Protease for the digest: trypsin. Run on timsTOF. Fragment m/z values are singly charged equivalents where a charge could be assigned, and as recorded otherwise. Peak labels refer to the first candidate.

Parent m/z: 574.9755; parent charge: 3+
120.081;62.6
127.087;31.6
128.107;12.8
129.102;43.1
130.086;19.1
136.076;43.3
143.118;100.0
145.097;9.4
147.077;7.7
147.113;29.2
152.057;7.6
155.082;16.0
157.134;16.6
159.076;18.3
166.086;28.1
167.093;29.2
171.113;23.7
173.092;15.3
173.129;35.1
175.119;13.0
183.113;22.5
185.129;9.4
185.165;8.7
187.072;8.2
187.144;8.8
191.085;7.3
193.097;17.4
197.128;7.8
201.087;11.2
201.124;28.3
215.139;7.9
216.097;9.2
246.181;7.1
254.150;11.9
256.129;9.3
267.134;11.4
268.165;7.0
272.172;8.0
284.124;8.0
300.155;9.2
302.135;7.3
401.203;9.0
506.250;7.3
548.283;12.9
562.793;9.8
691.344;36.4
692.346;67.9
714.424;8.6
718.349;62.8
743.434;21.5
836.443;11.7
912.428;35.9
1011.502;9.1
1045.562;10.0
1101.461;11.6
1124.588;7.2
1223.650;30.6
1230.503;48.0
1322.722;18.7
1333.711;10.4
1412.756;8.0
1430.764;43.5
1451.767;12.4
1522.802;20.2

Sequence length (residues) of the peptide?
Length: 17 residues.

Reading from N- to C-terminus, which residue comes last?
Arginine, i.e. R.

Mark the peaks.
y1 +R	175.119
y8	718.349
y9 +H[Carbamidomethyl]	912.428
y10 +V	1011.502
y10(2+)	506.250
y11 +L	1124.588
y11(2+)	562.793
y12 +V	1223.650
y13 +V	1322.722
y14 +E	1451.767
y15 +A	1522.802
b2 +VT	201.124
b4 +AE	401.203
b2-H2O	183.113
b3-H2O	254.150
a2	173.129
int. TAE-H2O	284.124
int. AEV	300.155
int. TAE	302.135

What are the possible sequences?
VTAEVVLVH[Carbamidomethyl]PGGGSTSR, probability 90%

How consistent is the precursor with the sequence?
The calculated value is m/z 574.9760, and the resulting error is -0.8 ppm.